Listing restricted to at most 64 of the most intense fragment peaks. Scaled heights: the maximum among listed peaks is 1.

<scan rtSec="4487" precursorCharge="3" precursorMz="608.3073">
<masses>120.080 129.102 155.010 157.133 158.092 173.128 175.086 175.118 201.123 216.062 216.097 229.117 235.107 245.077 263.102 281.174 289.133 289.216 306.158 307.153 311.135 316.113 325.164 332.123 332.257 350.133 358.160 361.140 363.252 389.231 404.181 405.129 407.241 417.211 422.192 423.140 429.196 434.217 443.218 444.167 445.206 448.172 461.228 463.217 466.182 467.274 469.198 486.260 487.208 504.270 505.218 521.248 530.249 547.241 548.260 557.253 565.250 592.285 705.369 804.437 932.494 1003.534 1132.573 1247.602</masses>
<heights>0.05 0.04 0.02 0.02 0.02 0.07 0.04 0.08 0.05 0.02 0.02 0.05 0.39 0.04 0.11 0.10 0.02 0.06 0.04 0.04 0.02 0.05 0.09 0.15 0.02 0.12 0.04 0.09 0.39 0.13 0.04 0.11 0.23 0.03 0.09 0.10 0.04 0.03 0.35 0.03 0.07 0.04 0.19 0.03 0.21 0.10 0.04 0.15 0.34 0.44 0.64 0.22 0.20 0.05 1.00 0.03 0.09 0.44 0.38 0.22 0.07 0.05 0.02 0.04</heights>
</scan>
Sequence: DFSILDEAQVLASQMR (0.99)
Modifications: none | Elemental formula: C78H127N21O27S | Precursor mass error: +3.8 ppm | Intensity explained: 31% | Bonds covered: 14 of 15 | Taxon: Homo sapiens | Precursor neutral mass: 1821.900 Da
Labelled peaks: [(592.285, "y5+"), (235.107, "a2+"), (705.369, "y6+"), (521.248, "y4+"), (804.437, "y7+"), (332.123, "b3-H2O+"), (350.133, "b3+"), (263.102, "b2+"), (175.118, "y1+"), (932.494, "y8+"), (445.206, "b4-H2O+"), (316.113, "DEA internal"), (1003.534, "y9+"), (120.080, "imm F"), (358.160, "LDE internal"), (306.158, "y2+"), (429.196, "LDEA internal"), (1247.602, "y11+"), (463.217, "b4+"), (434.217, "y3+"), (158.092, "y1-NH3+"), (289.133, "y2-NH3+"), (1132.573, "y10+")]

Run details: This sample is of Homo sapiens origin. These are HCD spectra.